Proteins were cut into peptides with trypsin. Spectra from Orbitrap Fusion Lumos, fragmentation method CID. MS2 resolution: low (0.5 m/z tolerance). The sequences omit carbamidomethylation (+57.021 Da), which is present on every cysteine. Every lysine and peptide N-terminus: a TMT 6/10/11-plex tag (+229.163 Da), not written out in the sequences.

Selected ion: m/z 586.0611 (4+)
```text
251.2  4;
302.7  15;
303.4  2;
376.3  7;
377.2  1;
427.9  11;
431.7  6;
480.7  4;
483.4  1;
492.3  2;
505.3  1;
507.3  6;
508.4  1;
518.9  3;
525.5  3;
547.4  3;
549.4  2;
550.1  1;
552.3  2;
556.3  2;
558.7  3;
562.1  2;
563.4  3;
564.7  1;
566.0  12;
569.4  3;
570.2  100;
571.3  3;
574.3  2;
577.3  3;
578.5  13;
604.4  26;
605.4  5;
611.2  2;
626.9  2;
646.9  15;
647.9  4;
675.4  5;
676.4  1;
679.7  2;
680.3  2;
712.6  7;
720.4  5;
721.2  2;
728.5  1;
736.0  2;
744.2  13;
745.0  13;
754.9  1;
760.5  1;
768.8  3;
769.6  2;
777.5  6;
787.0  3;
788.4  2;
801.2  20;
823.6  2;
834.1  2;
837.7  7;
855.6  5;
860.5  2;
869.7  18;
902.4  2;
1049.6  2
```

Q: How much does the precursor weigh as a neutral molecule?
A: (m/z − 1.00728) × 4 = 2340.215 Da.

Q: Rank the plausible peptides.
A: M(ox)GLQINFHGDELHPMK
How sure: near certain

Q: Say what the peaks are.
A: 302.7 is y3++, 376.3 is y1, 427.9 is y5++, 492.3 is y6++, 507.3 is y2, 508.4 is y2 isotope, 547.4 is b3, 578.5 is y8++, 604.4 is y3, 605.4 is y3 isotope, 646.9 is y9++, 675.4 is b4, 676.4 is b4 isotope, 720.4 is y10++, 744.2 is b11++, 777.5 is y11++, 801.2 is b12++, 834.1 is y12++, 869.7 is b13++, 1049.6 is b7

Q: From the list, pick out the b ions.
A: b3, b4, b7, b11, b12 and b13.